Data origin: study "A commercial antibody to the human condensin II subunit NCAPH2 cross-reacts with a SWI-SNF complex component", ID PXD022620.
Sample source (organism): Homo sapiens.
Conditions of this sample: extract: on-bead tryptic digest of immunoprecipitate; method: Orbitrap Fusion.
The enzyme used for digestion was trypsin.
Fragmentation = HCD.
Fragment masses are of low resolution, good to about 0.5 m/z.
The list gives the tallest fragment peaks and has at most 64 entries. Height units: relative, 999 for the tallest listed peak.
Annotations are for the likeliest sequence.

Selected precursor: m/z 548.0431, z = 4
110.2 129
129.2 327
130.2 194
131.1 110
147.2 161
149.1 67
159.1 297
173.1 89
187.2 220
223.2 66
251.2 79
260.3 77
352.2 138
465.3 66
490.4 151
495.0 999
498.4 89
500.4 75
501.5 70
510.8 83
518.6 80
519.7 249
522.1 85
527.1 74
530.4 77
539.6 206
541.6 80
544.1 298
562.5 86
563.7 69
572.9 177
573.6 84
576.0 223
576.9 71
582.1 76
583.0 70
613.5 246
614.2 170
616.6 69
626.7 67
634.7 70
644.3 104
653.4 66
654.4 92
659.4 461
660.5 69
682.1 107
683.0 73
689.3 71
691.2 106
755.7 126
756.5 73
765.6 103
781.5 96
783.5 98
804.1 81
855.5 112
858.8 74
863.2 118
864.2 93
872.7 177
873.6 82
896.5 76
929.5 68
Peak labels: 147.2 y1 +K | 260.3 y2 +L | 562.5 y9++ | 626.7 y10++ +E | 691.2 y11++ +Q | 755.7 y12++ +E | 863.2 y14++ +SK | 613.5 y15+++ +L | 659.4 y16+++ +H | 352.2 b3 +DVH | 465.3 b4 +L | 804.1 b14++ | 872.7 b15++ +H | 644.3 b16+++ +W | 129.2 y1-H2O | 187.2 a2 | 781.5 a7 | 110.2 Imm-H | 159.1 Imm-W
Ranking:
1) DVHLSKEQESRLPSHWLK (prob. 99%)
Modifications: none | Chemical formula: C97H153N29O29 | Mass error: +2.0 ppm | Share of listed intensity explained: 36% | Source protein: Protein polybromo-1 (PBRM1, Q86U86) | Neutral mass: 2188.143 Da | Residues the ladder does not order: D1-V2, S5-K6, S10-S14